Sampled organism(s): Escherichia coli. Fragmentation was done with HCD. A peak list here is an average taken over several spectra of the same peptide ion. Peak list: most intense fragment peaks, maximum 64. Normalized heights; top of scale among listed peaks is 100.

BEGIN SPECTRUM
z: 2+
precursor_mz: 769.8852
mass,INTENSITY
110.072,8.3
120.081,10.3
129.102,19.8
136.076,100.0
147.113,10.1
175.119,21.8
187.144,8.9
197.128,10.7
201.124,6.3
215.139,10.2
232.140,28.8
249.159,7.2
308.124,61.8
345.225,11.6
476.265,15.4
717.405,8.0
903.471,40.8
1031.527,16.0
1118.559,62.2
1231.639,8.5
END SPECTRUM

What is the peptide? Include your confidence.
SGYISQGEQLMIGR
Est. probability: 99%

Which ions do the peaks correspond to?
y1 at 175.119, y2 at 232.140, y3 at 345.225, y4 at 476.265, y6 at 717.405, y8 at 903.471, y9 at 1031.527, y10 at 1118.559, y11 at 1231.639, b3 at 308.124, int IS at 201.124, Imm-Y at 136.076

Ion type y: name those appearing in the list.
y1, y2, y3, y4, y6, y8, y9, y10 and y11.